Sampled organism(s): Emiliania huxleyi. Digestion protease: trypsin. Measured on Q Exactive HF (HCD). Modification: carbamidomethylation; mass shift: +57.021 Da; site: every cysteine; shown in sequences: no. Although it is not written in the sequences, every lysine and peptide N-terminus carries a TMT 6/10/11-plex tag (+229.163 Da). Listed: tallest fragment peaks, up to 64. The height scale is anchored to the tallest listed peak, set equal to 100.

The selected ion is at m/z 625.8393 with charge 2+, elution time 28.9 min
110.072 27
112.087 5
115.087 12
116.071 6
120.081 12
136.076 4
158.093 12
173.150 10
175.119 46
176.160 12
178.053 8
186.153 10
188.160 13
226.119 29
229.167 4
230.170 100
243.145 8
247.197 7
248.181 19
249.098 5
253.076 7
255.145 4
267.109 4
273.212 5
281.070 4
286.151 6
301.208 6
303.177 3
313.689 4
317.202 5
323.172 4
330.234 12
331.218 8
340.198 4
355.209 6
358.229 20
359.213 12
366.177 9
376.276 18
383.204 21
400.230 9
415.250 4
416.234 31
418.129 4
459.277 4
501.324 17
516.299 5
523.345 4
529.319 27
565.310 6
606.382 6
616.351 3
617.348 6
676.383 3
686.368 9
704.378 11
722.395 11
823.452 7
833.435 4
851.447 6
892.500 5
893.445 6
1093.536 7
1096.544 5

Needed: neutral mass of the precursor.
(m/z − 1.00728) × 2 = 1249.664 Da.

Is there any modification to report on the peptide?
No, there is none to report.

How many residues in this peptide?
Residue count: 9.

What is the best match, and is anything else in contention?
QTGTSFPQR (confidence 99%)

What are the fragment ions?
- whole tag, 230.170
- y1, 175.119
- y3-NH3, 383.204
- b1, 358.229
- y1-NH3, 158.093
- immonium F, 120.081
- a1, 330.234
- b5, 704.378
- b5-H2O, 686.368
- y3, 400.230
- a6, 823.452
- b4, 617.348
- y8, 893.445
- y2-NH3, 286.151
- b6, 851.447
- immonium R-NH3, 112.087
- b3, 516.299
- b2, 459.277
- b6-H2O, 833.435
- a5, 676.383
- y2, 303.177

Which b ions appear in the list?
b1, b2, b3, b4, b5 and b6.

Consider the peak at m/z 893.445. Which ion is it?
m/z 893.445 is due to y8, that is, the last 8 residues (TGTSFPQR), charge 1+.